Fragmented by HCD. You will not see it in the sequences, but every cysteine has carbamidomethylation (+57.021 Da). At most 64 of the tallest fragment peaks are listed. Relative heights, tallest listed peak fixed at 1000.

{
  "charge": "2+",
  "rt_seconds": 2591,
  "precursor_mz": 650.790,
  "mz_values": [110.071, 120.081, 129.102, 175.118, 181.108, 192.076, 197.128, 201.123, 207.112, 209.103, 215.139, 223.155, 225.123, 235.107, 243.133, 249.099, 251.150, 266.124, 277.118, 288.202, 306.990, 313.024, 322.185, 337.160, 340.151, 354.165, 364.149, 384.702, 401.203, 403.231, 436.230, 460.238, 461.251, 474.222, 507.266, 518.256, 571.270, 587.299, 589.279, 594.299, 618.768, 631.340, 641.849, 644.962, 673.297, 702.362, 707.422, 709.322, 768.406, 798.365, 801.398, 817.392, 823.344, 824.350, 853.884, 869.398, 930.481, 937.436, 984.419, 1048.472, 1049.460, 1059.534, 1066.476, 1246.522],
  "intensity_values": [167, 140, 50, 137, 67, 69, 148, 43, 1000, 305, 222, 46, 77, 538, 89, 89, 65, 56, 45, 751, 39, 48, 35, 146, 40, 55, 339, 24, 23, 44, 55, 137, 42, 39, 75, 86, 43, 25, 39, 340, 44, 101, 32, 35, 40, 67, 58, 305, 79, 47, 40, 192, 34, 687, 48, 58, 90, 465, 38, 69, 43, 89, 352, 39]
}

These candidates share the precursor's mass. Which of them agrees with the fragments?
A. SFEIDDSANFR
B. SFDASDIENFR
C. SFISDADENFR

SFEIDDSANFR, listed as A. Series b and y, matched ions: 11 for A, 5 for B and 5 for C.

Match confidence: 99%
Explained peaks:
120.081 imm. F
175.118 y1
207.112 a2
215.139 int(EI-CO)
225.123 int(EI-H2O)
235.107 b2
243.133 int(EI)
277.118 int(FE)
322.185 y2
364.149 b3
436.230 y3
507.266 y4
594.299 y5
709.322 y6
824.350 y7
937.436 y8
1048.472 y9-H2O
1066.476 y9